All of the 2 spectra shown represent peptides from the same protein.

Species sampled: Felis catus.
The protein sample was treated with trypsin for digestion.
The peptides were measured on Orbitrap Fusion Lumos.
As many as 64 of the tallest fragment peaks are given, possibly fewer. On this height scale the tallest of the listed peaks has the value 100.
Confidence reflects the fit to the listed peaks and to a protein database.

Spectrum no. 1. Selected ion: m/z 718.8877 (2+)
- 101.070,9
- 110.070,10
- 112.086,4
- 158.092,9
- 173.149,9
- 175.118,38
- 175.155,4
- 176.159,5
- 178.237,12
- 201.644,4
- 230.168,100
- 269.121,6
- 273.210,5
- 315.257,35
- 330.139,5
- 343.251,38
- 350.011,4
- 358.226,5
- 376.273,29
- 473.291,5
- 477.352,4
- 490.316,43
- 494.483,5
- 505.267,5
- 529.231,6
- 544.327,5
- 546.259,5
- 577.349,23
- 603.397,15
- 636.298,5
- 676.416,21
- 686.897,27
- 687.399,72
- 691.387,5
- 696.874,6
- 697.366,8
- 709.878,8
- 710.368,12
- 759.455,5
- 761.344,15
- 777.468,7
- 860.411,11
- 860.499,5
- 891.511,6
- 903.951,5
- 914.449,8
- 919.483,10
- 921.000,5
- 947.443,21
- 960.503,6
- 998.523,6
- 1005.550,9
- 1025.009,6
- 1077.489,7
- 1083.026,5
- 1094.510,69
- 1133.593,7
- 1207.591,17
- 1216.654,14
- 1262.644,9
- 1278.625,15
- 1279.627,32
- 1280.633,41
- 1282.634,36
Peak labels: 230.168 (whole tag) | 1094.510 (y10) | 490.316 (b2) | 175.118 (y1) | 343.251 (b1) | 315.257 (a1) | 577.349 (b3) | 947.443 (y9) | 676.416 (b4) | 761.344 (y7) | 710.368 (precursor-NH3++) | 860.411 (y8) | 158.092 (y1-NH3) | 101.070 (imm(Q)) | 1262.644 (b10) | 1005.550 (b8) | 709.878 (precursor-H2O++) | 777.468 (b5) | 1077.489 (y10-NH3) | 1133.593 (b9) | 891.511 (b6) | 529.231 (y5-NH3) | 759.455 (b5-H2O) | 546.259 (y5) | 330.139 (int TNGG) | 112.086 (imm(R-NH3))
What it could be:
* [TMT6plex]-IFSVTNGGQER: firm

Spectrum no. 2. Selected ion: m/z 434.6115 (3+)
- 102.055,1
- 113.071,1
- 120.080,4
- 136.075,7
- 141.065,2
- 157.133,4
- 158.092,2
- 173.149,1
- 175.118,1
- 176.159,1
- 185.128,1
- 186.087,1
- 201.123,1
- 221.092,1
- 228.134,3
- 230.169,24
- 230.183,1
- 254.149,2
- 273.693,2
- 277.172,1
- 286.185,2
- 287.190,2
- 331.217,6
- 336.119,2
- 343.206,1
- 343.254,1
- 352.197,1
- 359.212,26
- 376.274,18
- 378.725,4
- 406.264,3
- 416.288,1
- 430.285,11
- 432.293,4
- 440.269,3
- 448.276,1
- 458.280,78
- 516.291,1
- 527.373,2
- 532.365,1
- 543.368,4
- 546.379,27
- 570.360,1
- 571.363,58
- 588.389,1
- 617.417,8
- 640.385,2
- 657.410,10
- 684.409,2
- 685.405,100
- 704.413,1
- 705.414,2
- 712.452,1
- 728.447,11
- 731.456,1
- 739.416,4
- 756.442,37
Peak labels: 685.405 (b4) | 458.280 (b2) | 571.363 (b3) | 756.442 (b5) | 546.379 (y3) | 359.212 (b1) | 230.169 (whole tag) | 376.274 (y1) | 728.447 (a5) | 430.285 (a2) | 657.410 (a4) | 617.417 (y4) | 331.217 (a1) | 543.368 (a3) | 157.133 (int AL-CO) | 739.416 (b5-NH3) | 440.269 (b2-H2O) | 228.134 (int LN) | 158.092 (int NA-CO) | 273.693 (y3++) | 185.128 (int AL) | 186.087 (int NA) | 731.456 (y5) | 102.055 (imm(E))
What it could be:
* [TMT6plex]-EVLNALGK[TMT6plex]: firm

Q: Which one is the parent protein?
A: Amine oxidase (MAOA, A0ABI7VU70).

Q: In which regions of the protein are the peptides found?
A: IFSVTNGGQER (806-816), EVLNALGK (1057-1064).

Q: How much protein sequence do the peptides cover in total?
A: Covered residues: 19/1178 (2%).